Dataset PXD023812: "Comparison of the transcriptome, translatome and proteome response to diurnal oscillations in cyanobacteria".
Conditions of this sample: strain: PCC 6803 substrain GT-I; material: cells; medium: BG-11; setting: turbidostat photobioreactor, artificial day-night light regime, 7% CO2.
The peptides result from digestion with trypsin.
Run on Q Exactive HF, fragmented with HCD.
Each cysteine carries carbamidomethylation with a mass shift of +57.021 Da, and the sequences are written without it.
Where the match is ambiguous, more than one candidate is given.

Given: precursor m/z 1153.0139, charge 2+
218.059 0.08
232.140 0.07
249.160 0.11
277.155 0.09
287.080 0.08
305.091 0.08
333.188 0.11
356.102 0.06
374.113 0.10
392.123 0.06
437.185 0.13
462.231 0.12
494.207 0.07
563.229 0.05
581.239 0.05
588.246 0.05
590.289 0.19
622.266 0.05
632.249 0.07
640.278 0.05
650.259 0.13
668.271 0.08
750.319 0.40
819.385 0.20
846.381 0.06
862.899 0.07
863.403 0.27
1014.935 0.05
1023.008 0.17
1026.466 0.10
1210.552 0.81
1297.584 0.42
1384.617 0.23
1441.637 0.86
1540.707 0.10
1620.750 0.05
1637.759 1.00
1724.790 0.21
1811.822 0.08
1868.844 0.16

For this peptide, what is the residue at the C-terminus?
R, arginine.

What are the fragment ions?
1637.759 y16 | 1441.637 y14 | 1210.552 y11 | 1297.584 y12 | 750.319 y7 | 863.403 y8 | 1384.617 y13 | 1724.790 y17 | 819.385 y16++ | 590.289 y6 | 1868.844 y19 | 437.185 b3 | 650.259 b6-H2O | 462.231 y4 | 333.188 y3 | 249.160 a2 | 1540.707 y15 | 1026.466 y9 | 277.155 b2 | 287.080 internal CGS-H2O | 305.091 internal CGS | 218.059 internal CG | 1811.822 y18 | 668.271 b6 | 232.140 y2 | 862.899 y17++ | 494.207 b4 | 846.381 b8-H2O | 392.123 internal CGSS | 581.239 b5 | 563.229 b5-H2O | 640.278 a6 | 1014.935 y20++

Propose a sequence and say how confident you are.
YLCGSSPVGSSPSYICGAETGR
Reliability: 0.99

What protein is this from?
Slr1232 protein (slr1232, P73477), residues 104 to 125.

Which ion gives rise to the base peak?
Assignment for m/z 1637.759: y16, i.e. the last 16 residues (PVGSSPSYICGAETGR), charge 1+.

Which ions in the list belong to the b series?
b2, b3, b4, b5 and b6.

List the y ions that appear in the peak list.
y2, y3, y4, y6, y7, y8, y9, y11, y12, y13, y14, y15, y16, y17, y18, y19 and y20.